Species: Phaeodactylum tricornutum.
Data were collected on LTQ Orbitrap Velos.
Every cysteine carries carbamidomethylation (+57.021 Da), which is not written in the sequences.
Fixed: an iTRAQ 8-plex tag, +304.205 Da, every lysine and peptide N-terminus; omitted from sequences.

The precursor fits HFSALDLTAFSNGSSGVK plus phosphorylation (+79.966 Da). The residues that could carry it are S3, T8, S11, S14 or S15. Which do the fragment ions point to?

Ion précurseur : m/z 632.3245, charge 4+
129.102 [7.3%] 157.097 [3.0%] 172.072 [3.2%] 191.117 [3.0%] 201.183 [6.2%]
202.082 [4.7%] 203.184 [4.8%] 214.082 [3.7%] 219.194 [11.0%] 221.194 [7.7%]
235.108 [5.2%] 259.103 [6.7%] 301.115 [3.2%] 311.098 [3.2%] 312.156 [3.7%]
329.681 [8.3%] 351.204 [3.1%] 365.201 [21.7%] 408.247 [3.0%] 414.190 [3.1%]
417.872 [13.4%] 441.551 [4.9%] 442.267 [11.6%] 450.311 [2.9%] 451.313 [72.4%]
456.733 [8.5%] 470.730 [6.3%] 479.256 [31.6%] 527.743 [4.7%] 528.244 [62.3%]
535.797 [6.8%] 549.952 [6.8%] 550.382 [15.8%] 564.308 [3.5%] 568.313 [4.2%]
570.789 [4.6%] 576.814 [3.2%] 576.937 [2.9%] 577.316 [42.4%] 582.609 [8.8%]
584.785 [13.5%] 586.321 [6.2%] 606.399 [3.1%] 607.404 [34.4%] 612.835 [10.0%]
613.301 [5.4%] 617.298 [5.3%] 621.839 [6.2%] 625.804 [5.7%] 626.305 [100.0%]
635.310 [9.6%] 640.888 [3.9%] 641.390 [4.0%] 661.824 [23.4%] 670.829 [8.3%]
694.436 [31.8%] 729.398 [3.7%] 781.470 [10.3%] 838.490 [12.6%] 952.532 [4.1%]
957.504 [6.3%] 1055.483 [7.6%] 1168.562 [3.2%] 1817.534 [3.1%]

The residue carrying it is S3: HFS[+79.9663]ALDLTAFSNGSSGVK. For b6²⁺ at 528.244, b7²⁺ at 584.785 and b6 at 1055.483, S3 gives a match and placement on T8 gives none. The ion evidence from b6²⁺ at 528.244, b7²⁺ at 584.785 and b8²⁺ at 635.310 matches a modified S3 and not a modification on S11. b6²⁺ at 528.244, b7²⁺ at 584.785 and y6 at 838.490: consistent with S3, not with S14.

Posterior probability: 99%
Matched peaks: 129.102 = int GV-CO; 157.097 = int GV; 172.072 = int NG; 202.082 = int SN; 235.108 = int FS; 259.103 = int SNG; 329.681 = b3-H3PO4²⁺; 365.201 = b4-H3PO4²⁺; 414.190 = b4²⁺; 442.267 = b1; 451.313 = y1; 470.730 = b5²⁺; 479.256 = b6-H3PO4²⁺; 528.244 = b6²⁺; 535.797 = b7-H3PO4²⁺; 550.382 = y2; 584.785 = b7²⁺; 586.321 = b8-H3PO4²⁺; 607.404 = y3; 621.839 = b9-H3PO4²⁺; 626.305 = b8-H2O²⁺; 635.310 = b8²⁺; 661.824 = b9-H2O²⁺; 670.829 = b9²⁺; 694.436 = y4; 729.398 = b4-H3PO4; 781.470 = y5; 838.490 = y6; 952.532 = y7; 957.504 = b6-H3PO4; 1055.483 = b6; 1168.562 = b7